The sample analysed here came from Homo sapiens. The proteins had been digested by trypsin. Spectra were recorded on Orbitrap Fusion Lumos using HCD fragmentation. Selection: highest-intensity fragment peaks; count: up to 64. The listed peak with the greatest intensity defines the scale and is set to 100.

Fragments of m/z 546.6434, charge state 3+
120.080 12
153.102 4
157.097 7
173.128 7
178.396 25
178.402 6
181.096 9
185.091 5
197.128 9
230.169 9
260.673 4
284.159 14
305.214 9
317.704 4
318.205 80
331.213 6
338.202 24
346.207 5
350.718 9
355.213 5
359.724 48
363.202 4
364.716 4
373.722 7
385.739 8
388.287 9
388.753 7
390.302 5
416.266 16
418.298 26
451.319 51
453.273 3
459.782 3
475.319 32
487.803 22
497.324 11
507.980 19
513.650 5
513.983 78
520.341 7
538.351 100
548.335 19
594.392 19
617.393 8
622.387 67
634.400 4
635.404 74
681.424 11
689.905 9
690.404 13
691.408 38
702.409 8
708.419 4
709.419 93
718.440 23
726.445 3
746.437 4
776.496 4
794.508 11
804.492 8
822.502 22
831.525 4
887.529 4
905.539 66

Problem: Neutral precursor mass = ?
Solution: Applying (m/z − 1.00728) × 3 yields 1636.908 Da.

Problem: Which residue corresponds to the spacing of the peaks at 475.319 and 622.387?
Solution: The gap comes to 147.068. The residue that fits is phenylalanine (F), residue mass 147.068.

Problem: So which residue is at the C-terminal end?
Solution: It is lysine (K).

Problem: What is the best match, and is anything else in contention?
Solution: (tmtpro)-LGFSLT(ph)PSK(tmtpro) (0.99)

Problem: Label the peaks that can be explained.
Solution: {"imm. F": 120.080, "int(PS-CO)": 157.097, "int(PS)": 185.091, "y2-H2O²⁺": 260.673, "cleaved tag": 305.214, "y3²⁺": 318.205, "y4-H3PO4²⁺": 359.724, "a1": 390.302, "y5-H3PO4²⁺": 416.266, "b1": 418.298, "y1": 451.319, "y6-H3PO4²⁺": 459.782, "b2": 475.319, "prec-H3PO4³⁺": 513.983, "y2-H2O": 520.341, "y2": 538.351, "a3": 594.392, "y3-H2O": 617.393, "b3": 622.387, "y3": 635.404, "a4": 681.424, "b4-H2O": 691.408, "b4": 709.419, "y4-H3PO4": 718.440, "a5": 794.508, "b5-H2O": 804.492, "b5": 822.502, "y5-H3PO4": 831.525, "b6-H3PO4": 905.539}

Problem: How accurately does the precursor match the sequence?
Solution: m/z (calc) = 546.6435; error = -0.2 ppm.